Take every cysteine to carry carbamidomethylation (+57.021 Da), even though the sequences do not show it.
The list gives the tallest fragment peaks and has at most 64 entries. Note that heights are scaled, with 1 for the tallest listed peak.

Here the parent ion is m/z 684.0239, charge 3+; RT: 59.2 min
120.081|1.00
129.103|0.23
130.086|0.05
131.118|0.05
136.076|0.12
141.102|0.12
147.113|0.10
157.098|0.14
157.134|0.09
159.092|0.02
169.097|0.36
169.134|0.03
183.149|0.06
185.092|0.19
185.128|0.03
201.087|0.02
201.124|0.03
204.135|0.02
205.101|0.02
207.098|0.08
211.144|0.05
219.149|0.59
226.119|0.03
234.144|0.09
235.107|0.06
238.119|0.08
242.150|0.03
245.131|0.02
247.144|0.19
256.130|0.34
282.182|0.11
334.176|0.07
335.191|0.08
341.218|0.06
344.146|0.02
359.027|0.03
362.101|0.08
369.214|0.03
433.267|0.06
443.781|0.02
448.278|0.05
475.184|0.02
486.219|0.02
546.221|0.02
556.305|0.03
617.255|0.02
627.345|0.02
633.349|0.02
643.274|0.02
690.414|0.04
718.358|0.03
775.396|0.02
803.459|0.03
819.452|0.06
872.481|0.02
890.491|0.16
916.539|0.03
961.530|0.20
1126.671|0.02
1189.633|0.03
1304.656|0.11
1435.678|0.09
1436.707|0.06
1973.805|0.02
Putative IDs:
  VFSPAIMDDLAAENKLTSK, 99%
Modifications: none | Molecular formula: C90H148N22O30S | Theoretical neutral mass: 2049.0452 Da | Precursor mass error: +2.3 ppm | Intensity explained: 81% | Bonds covered: 13 of 18 | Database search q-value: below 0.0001 | Observed mass: 2049.050 Da | Stretches of unproven order: V1-F2, P4-I6, D9-L10, N14-K15
Fragment ions:
120.081|1.00 imm. F
129.103|0.23 y1-18
130.086|0.05 y1-17
131.118|0.05 ?
136.076|0.12 ?
141.102|0.12 internal-PA-28
147.113|0.10 y1
157.098|0.14 internal-SP-28
157.134|0.09 internal-AI-28
159.092|0.02 y3-18^2
169.097|0.36 internal-PA
169.134|0.03 ?
183.149|0.06 ?
185.092|0.19 internal-SP
185.128|0.03 internal-AI
201.087|0.02 internal-AE
201.124|0.03 ?
204.135|0.02 ?
205.101|0.02 ?
207.098|0.08 ?
211.144|0.05 ?
219.149|0.59 a2
226.119|0.03 ?
234.144|0.09 y2
235.107|0.06 internal-FS
238.119|0.08 internal-SPA-18
242.150|0.03 ?
245.131|0.02 internal-IM
247.144|0.19 b2
256.130|0.34 internal-SPA
282.182|0.11 internal-PAI
334.176|0.07 b3
335.191|0.08 y3
341.218|0.06 ?
344.146|0.02 internal-DDL
359.027|0.03 ?
362.101|0.08 internal-MDD
369.214|0.03 internal-SPAI
433.267|0.06 ?
443.781|0.02 ?
448.278|0.05 y4
475.184|0.02 internal-IMDD
486.219|0.02 ?
546.221|0.02 ?
556.305|0.03 ?
617.255|0.02 ?
627.345|0.02 ?
633.349|0.02 ?
643.274|0.02 internal-PAIMDD
690.414|0.04 y6
718.358|0.03 y13^2
775.396|0.02 ?
803.459|0.03 ?
819.452|0.06 y7
872.481|0.02 y8-18
890.491|0.16 y8
916.539|0.03 ?
961.530|0.20 y9
1126.671|0.02 ?
1189.633|0.03 y11
1304.656|0.11 y12
1435.678|0.09 ?
1436.707|0.06 ?
1973.805|0.02 ?

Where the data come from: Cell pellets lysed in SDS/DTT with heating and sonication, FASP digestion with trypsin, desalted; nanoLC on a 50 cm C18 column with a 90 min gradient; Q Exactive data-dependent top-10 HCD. Conditions of this sample: material: cell pellet. Enzymatic digestion was performed using trypsin. MS instrument: Q Exactive.